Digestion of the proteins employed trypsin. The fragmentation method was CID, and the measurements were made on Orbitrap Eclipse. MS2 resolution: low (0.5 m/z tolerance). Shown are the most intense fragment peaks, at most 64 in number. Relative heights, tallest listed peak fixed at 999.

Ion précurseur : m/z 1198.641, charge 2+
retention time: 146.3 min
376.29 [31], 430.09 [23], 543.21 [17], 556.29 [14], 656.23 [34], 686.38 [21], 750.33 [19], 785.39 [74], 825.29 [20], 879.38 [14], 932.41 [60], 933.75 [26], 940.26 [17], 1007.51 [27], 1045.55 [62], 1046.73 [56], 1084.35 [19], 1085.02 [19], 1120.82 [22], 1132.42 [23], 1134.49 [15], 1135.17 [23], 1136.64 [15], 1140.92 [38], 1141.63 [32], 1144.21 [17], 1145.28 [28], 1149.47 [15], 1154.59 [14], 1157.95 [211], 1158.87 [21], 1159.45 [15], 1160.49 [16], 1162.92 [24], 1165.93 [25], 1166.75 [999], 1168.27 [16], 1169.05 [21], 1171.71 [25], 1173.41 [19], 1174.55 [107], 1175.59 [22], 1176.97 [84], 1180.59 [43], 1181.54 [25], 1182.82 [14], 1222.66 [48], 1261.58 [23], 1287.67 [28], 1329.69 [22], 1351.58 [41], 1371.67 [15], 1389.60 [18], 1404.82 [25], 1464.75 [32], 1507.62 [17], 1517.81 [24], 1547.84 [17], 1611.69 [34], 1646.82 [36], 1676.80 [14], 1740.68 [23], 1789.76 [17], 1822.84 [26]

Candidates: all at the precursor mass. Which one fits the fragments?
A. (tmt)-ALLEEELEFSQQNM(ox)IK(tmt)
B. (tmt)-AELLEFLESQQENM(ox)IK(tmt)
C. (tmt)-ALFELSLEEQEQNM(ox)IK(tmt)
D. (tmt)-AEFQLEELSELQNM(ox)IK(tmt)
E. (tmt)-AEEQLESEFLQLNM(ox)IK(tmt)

(tmt)-AELLEFLESQQENM(ox)IK(tmt), listed as B. Series b and y, matched ions: 7 for A, 21 for B, 8 for C, 5 for D and 5 for E.

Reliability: 0.99
Assignments:
- b8, 1174.55
- b5, 785.39
- b7, 1045.55
- b6, 932.41
- y8, 1222.66
- y9, 1351.58
- b12, 1646.82
- b4, 656.23
- y11, 1611.69
- y10, 1464.75
- y1, 376.29
- y6, 1007.51
- b11, 1517.81
- b2, 430.09
- b9, 1261.58
- y12, 1740.68
- b8 iso1, 1175.59
- y4, 750.33
- y5, 879.38